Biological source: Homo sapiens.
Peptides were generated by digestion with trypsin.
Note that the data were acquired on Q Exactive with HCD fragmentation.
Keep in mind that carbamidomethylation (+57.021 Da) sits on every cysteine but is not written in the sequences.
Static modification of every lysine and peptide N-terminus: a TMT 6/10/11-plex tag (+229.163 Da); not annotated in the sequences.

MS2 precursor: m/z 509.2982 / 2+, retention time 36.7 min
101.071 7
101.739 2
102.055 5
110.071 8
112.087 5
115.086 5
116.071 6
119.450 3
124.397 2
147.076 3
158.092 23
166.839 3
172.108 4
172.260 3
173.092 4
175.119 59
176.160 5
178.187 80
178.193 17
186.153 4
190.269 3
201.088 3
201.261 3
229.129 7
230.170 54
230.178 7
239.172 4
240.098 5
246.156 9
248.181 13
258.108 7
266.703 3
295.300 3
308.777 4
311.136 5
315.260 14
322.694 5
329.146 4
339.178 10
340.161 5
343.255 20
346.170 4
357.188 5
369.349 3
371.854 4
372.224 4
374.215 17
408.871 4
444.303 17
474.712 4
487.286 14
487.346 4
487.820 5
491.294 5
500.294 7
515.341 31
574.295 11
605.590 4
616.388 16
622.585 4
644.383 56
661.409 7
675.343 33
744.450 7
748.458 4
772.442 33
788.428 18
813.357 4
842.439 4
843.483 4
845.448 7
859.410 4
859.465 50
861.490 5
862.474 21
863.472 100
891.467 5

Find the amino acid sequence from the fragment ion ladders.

Converting the precursor at m/z 509.2982 (2+) to neutral mass gives 1016.582 Da.

Here is the y series, read from the C-terminus and starting from water plus a proton (19.018):
y1 175.119: +156.101 = R
y2 246.156: +71.037 = A
y3 374.215: +128.059 = Q
y5 574.295: +200.080 = a gap that fits A + E (order open)
y6 675.343: +101.048 = T
From the final y ion to the full peptide (MH+): 342.25 = L/I with the terminal +229.16

b-ion series, N-terminus onward, starting at 1.007 (a proton):
b1 343.255: +342.248 = L/I with the terminal +229.16
b2 444.303: +101.048 = T
b3 515.341: +71.038 = A
b4 644.383: +129.042 = E
b5 772.442: +128.059 = Q
b6 843.483: +71.041 = A
Taking water and the last b ion from MH+ leaves 156.10 = R

Sequence matched: LTAEQAR (theoretical mass 1016.582 Da). The steps do not tell L from I, so the letters chosen there are not shown by the ladders.

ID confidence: 95%
Identified fragments: y1 = 175.119 | b4 = 644.383 | intact tag = 230.170 | b5 = 772.442 | y6 = 675.343 | b3 = 515.341 | y1-NH3 = 158.092 | b1 = 343.255 | b2 = 444.303 | y3 = 374.215 | a4 = 616.388 | a1 = 315.260 | y5 = 574.295 | y2 = 246.156 | Imm-Q = 101.071 | y2-NH3 = 229.129 | a5 = 744.450 | parent-H2O^2+ = 500.294 | Imm-E = 102.055 | internal-AEQ-H2O = 311.136 | Imm-R-NH3 = 112.087 | y3-NH3 = 357.188 | a3 = 487.346 | b6 = 843.483 | internal-AEQ = 329.146